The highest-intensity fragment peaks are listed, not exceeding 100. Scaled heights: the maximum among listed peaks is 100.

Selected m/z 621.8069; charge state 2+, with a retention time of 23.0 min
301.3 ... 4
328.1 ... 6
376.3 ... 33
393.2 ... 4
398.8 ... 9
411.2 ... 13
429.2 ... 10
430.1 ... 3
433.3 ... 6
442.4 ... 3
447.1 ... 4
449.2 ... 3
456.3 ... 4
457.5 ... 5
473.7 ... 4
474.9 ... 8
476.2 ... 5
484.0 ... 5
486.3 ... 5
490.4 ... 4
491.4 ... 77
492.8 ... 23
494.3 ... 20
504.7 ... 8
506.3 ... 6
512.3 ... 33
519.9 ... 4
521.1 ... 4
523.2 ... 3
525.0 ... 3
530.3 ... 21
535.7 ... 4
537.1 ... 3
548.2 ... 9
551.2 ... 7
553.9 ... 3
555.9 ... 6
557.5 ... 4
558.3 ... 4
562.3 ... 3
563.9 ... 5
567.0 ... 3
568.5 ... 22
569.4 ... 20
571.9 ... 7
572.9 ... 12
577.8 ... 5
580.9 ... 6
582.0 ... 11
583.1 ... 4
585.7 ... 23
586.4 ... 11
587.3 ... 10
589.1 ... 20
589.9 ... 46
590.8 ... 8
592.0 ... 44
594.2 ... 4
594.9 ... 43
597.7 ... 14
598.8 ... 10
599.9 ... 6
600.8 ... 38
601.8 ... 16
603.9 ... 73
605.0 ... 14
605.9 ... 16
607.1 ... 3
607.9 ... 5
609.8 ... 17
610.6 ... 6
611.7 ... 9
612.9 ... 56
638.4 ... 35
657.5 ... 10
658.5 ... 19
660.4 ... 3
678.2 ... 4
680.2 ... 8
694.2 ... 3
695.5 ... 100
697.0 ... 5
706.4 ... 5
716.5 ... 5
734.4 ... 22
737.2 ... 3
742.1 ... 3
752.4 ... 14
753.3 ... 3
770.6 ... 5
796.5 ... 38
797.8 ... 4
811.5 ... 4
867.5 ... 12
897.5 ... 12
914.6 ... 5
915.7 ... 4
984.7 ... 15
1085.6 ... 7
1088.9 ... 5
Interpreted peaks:
328.1,b3-H2O
376.3,y1
398.8,y5 2+
429.2,b4-H2O
430.1,b4-H2O isotope
491.4,y2
492.8,y7 2+
530.3,b5-H2O
548.2,b5
612.9,parent-H2O 2+
638.4,y3
695.5,y4
734.4,b7-H2O
752.4,b7
753.3,b7 isotope
796.5,y5
867.5,b8
897.5,y6
984.7,y7
Top candidate: EESTTGFDK[TMT6plex] (confidence 99%)
Modified residues: a TMT 6/10/11-plex tag on K9
Chemical formula: C50[13C]4H84N11[15N]O21
Theoretical neutral mass: 1241.5979 Da
Bonds covered: 7 of 8
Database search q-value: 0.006
Protein: Thyroid hormone receptor-associated protein 3 (THRAP3, Q9Y2W1)
Location: 803-811
Organism: Homo sapiens
Observed mass: 1241.599 Da
Order not shown by the fragments: none

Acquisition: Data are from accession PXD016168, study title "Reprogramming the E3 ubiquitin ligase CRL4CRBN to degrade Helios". Sampled organism(s): Homo sapiens. Digestion of the proteins employed trypsin. Fragment spectra were generated by CID and measured on Orbitrap Fusion Lumos. MS2 resolution: low (0.5 m/z tolerance).